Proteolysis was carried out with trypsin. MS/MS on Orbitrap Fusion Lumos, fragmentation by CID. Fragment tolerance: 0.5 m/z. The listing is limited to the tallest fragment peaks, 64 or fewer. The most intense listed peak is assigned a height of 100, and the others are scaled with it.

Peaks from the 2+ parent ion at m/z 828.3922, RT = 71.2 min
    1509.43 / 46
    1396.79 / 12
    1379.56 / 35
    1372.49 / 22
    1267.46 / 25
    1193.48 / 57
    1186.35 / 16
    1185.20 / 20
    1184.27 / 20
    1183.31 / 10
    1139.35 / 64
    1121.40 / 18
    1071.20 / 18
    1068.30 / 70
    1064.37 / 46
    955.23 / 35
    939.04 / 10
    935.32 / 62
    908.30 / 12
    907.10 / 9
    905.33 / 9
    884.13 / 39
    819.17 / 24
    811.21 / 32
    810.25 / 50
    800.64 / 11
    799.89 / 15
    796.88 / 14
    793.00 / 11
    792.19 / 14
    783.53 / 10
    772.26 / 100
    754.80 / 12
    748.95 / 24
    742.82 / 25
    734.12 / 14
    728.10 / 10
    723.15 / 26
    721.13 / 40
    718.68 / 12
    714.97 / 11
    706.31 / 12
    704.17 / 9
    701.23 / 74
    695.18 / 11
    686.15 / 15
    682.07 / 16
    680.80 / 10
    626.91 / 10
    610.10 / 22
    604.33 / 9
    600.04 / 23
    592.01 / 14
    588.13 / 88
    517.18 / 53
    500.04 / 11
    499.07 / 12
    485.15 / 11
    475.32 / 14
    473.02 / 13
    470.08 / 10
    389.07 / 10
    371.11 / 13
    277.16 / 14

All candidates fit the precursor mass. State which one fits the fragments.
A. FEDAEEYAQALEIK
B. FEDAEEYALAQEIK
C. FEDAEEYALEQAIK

B; FEDAEEYALAQEIK. Ion matches (b and y): 16 for A, 20 for B and 16 for C.

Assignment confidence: high, 99%
Annotated peaks:
389.07	y3
517.18	y4
588.13	y5
701.23	y6
772.26	y7
935.32	y8
1064.37	y9
1193.48	y10
1379.56	y12
754.80	y13++
277.16	b2
592.01	b5
721.13	b6
884.13	b7
955.23	b8
1068.30	b9
1139.35	b10
1267.46	b11
1509.43	b13
371.11	y3-H2O
499.07	y4-H2O
1121.40	b10-H2O
819.17	parent-H2O++